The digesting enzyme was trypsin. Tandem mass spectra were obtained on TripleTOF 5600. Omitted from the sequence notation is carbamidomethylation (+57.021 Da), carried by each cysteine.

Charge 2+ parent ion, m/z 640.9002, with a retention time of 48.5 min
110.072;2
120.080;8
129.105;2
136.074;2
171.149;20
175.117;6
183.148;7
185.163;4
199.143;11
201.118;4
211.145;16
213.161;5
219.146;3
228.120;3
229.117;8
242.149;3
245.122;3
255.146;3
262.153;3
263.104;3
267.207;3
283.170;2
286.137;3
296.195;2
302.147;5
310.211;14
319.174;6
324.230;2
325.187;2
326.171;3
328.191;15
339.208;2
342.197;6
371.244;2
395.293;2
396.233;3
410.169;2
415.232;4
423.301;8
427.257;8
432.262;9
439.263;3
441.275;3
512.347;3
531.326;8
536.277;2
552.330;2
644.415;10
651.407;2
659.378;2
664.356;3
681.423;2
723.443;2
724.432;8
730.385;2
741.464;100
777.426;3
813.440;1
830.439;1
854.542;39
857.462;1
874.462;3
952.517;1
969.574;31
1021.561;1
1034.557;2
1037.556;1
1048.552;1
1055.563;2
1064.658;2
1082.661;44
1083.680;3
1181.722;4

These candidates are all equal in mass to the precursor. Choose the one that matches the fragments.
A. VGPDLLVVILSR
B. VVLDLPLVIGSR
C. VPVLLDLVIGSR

(B)

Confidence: 99%
Annotation:
| m/z | ion |
|---|---|
| 171.149 | a2+ |
| 175.117 | y1+ |
| 199.143 | b2+ |
| 211.145 | internal-LP |
| 213.161 | internal-VL |
| 245.122 | y2-NH3+ |
| 262.153 | y2+ |
| 302.147 | y3-NH3+ |
| 310.211 | internal-PLV |
| 319.174 | y3+ |
| 324.230 | internal-LPL |
| 326.171 | internal-DLP |
| 328.191 | internal-VLD |
| 415.232 | y4-NH3+ |
| 423.301 | internal-LPLV |
| 427.257 | b4+ |
| 432.262 | y4+ |
| 441.275 | internal-VLDL |
| 531.326 | y5+ |
| 644.415 | y6+ |
| 723.443 | y7-H2O+ |
| 724.432 | y7-NH3+ |
| 741.464 | y7+ |
| 854.542 | y8+ |
| 969.574 | y9+ |
| 1064.658 | y10-H2O+ |
| 1082.661 | y10+ |
| 1181.722 | y11+ |